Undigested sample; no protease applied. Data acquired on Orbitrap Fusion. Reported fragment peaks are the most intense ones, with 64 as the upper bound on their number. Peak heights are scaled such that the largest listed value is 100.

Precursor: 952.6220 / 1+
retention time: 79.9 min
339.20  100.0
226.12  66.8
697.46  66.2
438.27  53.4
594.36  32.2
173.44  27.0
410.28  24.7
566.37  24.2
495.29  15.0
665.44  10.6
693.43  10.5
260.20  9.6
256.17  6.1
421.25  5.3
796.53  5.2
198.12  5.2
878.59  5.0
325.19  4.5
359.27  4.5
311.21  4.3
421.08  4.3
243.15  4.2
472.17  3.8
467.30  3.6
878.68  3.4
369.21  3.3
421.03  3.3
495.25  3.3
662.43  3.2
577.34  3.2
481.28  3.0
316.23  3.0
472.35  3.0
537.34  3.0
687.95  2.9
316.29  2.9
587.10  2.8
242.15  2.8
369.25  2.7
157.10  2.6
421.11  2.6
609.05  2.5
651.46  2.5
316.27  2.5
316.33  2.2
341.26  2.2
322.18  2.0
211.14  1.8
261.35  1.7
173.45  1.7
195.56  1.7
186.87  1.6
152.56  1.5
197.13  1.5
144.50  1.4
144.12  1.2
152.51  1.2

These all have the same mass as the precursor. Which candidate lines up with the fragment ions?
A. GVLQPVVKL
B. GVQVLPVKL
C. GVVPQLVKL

C, i.e. GVVPQLVKL.

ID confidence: very high
Peaks accounted for: {"157.10": "b2", "256.17": "b3", "260.20": "y2", "325.19": "internal-VPQ", "339.20": "internal-PQL", "341.26": "y3-H2O", "359.27": "y3", "438.27": "internal-VPQL", "472.35": "y4", "481.28": "b5", "566.37": "a6", "577.34": "b6-NH3", "594.36": "b6", "665.44": "a7", "693.43": "b7", "697.46": "y6", "796.53": "y7"}